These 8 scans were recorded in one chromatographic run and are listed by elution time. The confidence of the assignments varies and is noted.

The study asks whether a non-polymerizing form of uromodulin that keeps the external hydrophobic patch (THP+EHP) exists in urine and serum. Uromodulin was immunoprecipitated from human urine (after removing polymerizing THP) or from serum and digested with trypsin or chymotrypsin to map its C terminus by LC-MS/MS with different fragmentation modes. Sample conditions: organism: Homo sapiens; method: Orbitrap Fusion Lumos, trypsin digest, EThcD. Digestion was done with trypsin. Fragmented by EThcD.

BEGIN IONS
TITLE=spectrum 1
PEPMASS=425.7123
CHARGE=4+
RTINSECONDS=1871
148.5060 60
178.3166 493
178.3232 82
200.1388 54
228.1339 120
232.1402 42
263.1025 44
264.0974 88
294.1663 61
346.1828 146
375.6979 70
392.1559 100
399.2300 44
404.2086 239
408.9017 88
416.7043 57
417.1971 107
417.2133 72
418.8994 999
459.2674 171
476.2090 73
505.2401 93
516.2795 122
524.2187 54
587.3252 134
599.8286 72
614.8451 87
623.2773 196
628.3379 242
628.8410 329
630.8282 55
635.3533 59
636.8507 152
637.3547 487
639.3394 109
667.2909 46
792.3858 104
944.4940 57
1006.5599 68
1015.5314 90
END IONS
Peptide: no peptide assigned
Precursor neutral mass: 1698.820 Da

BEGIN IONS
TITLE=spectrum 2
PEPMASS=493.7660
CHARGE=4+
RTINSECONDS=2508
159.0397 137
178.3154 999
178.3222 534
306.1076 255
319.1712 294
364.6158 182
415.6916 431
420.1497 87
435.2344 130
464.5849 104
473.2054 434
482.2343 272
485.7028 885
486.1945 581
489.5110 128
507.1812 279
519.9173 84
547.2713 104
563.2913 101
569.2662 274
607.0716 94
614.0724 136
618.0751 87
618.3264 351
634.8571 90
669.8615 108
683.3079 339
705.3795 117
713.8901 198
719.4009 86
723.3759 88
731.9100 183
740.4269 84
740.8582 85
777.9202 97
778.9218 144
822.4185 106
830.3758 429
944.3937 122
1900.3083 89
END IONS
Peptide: AIQKPGSHFIATSAQYPR
Probability: 0.60
Precursor neutral mass: 1971.035 Da
Ion assignments: 435.2344 y3+; 489.5110 precursor-NH3++++; 547.2713 z4+; 563.2913 y4+; 634.8571 c12++; 669.8615 b13++; 705.3795 b14++; 713.8901 c14++; 777.9202 c15++

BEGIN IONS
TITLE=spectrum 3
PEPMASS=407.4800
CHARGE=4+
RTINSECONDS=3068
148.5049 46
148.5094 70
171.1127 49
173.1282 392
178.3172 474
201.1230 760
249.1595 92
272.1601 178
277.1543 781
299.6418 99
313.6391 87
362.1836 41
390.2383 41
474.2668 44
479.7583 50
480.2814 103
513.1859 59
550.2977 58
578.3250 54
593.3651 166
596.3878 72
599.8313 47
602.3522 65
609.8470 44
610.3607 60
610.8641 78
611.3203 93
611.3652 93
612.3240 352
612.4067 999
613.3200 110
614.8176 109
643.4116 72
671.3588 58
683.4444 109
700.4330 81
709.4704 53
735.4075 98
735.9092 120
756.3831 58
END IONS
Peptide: AKAADVLEHFELKR
Probability: 0.20
Competing matches: AKAADVIEHFELKR (0.20)
The sequence fits with Ile and with Leu.
Precursor neutral mass: 1625.891 Da
Ion assignments (first sequence): 474.2668 c5+; 479.7583 y7++; 550.2977 c10++; 614.8176 c11++; 671.3588 c12++; 735.4075 c13++; 735.9092 c13++ M+1

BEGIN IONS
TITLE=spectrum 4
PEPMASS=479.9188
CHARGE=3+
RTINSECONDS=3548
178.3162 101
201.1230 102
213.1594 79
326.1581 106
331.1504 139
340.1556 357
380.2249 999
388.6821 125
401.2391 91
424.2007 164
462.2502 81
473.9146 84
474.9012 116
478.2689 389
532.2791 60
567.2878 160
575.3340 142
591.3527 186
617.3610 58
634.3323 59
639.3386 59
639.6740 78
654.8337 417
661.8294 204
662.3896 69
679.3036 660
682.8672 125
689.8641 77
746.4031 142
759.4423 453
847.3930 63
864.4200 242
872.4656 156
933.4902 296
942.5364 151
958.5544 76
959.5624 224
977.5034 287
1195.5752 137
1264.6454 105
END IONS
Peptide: VHPDTEPALSMLK
Probability: 0.90
Competing matches: VHPDTEPALAM[Oxidation]LK (0.05)
More than one peptide fits the precursor and some of the fragments.
Mods: none; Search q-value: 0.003; Precursor neutral mass: 1436.735 Da
Ion assignments (first sequence): 201.1230 internal LS; 331.1504 b6-H2O++; 340.1556 b6++; 380.2249 y7++; 388.6821 b7++; 424.2007 b8++; 462.2502 z4+; 473.9146 precursor-H2O+++; 478.2689 y4+; 567.2878 c5+; 575.3340 z5+; 591.3527 y5+; 654.8337 c12++; 661.8294 z12++; 662.3896 y6+; 679.3036 b6+; 759.4423 y7+; 847.3930 b8+; 864.4200 c8+; 872.4656 z8+; 977.5034 c9+; 1195.5752 c11+

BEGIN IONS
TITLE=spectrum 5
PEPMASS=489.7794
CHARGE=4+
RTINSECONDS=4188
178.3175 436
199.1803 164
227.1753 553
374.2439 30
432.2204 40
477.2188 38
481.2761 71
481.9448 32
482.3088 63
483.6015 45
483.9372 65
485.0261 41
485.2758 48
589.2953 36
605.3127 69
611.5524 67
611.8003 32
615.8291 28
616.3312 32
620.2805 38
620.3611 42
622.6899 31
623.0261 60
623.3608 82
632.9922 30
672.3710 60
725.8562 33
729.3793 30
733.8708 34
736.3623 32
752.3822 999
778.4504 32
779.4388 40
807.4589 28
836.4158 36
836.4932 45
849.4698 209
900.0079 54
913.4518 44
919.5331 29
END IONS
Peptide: HMEALHALGRPLLVGVSR
Probability: 0.25
Precursor neutral mass: 1955.088 Da
Ion assignments: 485.2758 precursor-H2O++++; 615.8291 c11++; 616.3312 c11++ M+1; 672.3710 c12++; 736.3623 c6+; 778.4504 c14++; 836.4932 z16++; 900.0079 c17++

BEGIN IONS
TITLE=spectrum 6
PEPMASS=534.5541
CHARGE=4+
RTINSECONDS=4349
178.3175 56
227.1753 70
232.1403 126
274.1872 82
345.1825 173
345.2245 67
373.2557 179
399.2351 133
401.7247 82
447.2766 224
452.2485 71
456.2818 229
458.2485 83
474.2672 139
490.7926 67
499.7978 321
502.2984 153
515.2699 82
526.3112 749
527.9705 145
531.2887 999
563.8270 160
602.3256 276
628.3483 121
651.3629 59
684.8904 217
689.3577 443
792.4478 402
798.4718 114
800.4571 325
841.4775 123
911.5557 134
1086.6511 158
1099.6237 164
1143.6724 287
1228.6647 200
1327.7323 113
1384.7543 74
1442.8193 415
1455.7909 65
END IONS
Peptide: unidentified
Precursor neutral mass: 2134.187 Da

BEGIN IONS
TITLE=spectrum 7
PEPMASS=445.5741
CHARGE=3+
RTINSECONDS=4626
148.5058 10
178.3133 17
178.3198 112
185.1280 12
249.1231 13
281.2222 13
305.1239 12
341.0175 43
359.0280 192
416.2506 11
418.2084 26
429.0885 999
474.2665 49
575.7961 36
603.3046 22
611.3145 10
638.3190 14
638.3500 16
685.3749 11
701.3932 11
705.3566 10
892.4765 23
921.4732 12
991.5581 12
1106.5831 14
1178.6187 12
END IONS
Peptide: LAVDDLHLPDAR
Probability: 0.85
Mods: none; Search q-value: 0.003; Precursor neutral mass: 1333.700 Da
Ion assignments: 185.1280 b2+; 416.2506 c4+; 575.7961 y10++; 603.3046 z11++; 611.3145 y11++; 921.4732 z8+H+; 991.5581 c9+; 1106.5831 c10+

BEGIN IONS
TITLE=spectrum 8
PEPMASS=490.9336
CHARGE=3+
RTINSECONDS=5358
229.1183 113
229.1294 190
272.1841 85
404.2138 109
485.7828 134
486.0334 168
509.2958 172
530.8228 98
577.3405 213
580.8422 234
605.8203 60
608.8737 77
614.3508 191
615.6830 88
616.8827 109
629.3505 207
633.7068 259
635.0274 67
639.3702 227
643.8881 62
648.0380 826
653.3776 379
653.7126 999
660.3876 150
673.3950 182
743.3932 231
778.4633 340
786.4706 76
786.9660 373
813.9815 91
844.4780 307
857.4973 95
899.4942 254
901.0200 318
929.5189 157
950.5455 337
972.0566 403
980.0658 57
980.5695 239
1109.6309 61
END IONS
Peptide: no peptide assigned
Precursor neutral mass: 1469.779 Da